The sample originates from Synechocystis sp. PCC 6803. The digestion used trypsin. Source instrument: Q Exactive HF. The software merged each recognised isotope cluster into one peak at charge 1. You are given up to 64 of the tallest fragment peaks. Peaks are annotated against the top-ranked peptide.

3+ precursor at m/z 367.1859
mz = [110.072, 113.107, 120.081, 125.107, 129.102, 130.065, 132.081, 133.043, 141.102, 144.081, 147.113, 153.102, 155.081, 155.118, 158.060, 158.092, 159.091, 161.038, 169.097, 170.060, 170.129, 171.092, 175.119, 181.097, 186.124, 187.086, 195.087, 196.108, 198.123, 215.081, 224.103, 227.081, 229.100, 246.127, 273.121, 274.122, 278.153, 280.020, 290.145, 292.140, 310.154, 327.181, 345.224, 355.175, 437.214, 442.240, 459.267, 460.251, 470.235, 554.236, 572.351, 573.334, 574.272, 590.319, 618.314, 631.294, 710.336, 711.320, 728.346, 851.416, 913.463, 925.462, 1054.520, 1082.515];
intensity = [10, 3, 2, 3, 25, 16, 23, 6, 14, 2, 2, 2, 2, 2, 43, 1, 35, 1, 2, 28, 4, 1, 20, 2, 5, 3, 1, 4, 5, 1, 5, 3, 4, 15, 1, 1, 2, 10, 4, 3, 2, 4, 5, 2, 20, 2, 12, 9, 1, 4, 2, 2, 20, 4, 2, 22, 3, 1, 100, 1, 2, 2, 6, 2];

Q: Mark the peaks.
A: 175.119 is y1, 290.145 is y2, 437.214 is y3, 574.272 is y4, 631.294 is y5, 728.346 is y6, 913.463 is y8, 158.092 is y1-NH3, 273.121 is y2-NH3, 710.336 is y6-H2O, 711.320 is y6-NH3, 355.175 is b3-NH3, 155.081 is PG internal, 186.124 is GK internal, 195.087 is GH internal, 292.140 is PGH internal, 554.236 is PGHFD internal, 110.072 is immonium H, 120.081 is immonium F, 159.091 is immonium W

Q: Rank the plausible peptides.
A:
- WGKPGHFDR - very strong

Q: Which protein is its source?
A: Photosystem I P700 chlorophyll a apoprotein A1 (psaA, P29254), residues 28 to 36.

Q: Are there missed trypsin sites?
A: None were missed.